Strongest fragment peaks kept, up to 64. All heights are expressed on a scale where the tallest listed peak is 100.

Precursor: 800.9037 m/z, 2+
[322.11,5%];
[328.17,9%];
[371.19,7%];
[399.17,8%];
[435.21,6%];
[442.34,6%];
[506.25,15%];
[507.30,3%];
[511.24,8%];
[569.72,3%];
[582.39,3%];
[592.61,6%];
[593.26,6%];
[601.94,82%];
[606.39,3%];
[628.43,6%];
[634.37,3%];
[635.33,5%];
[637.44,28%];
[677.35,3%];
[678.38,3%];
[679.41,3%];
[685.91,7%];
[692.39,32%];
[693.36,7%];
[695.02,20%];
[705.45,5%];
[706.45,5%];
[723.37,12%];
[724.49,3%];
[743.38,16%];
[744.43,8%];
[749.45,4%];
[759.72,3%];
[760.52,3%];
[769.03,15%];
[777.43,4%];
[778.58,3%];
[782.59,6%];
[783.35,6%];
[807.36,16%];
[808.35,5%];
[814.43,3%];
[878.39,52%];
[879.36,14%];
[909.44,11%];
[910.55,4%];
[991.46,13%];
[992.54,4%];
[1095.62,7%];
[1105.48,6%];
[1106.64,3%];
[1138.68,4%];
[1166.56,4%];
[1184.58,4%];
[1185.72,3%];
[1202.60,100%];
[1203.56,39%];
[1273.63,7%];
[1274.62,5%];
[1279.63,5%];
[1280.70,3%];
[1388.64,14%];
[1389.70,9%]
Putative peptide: LVDAPNLADGEAIM(+15.99)R (almost certain)
Modifications: oxidation on M14
Chemical formula: C67H113N19O24S
Monoisotopic mass: 1599.7927 Da
Backbone bonds with an ion: 12 of 14
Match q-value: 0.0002
From protein: DNA repair and recombination protein RadA (radA, Q48328)
Location: 320-334
Taxon: Haloferax volcanii
Peak labels: y11+ at 1202.60, y11++ at 601.94, y8+ at 878.39, y11+ isotope at 1203.56, y6+ at 692.39, y12++ at 637.44, y13++ at 695.02, y7+ at 807.36, y4+ at 506.25, y8+ isotope at 879.36, y13+ at 1388.64, y9+ at 991.46, b7+ at 723.37, b9+ at 909.44, b3+ at 328.17, y13+ isotope at 1389.70, b4+ at 399.17, y6+ isotope at 693.36, b11+ at 1095.62, a4+ at 371.19, y12+ at 1273.63, y3+ at 435.21, y10+ at 1105.48, b6-NH3+ at 593.26, b7-H2O+ at 705.45, b13+ at 1279.63, y12+ isotope at 1274.62, y5+ at 635.33, y7+ isotope at 808.35, y2+ at 322.11, b12+ at 1166.56, y9+ isotope at 992.54, b9+ isotope at 910.55, b8-NH3+ at 777.43, y11-H2O+ at 1184.58, b13+ isotope at 1280.70, b7+ isotope at 724.49, a6+ at 582.39, y4+ isotope at 507.30, y10+ isotope at 1106.64, y11-H2O+ isotope at 1185.72

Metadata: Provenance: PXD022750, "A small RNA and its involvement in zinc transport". Organism of origin: Haloferax volcanii. The study characterises the small RNA s479 of the halophilic archaeon Haloferax volcanii by comparing a s479 deletion strain with the wild type. Triplicate cultures of each strain were split into cytosolic and membrane fractions, and each fraction was analysed by label-free GeLC-MS/MS to find proteins under s479 control. Recorded for this sample: strain: H66; genotype: wild type; material: cells; extract: cytosolic fraction; medium: Hv-Ca medium with uracil; time: exponential phase (OD650 0.6-0.74). Proteins were digested with trypsin. Setup: LTQ Orbitrap Velos, CID. Fragment m/z values are accurate only to about 0.5.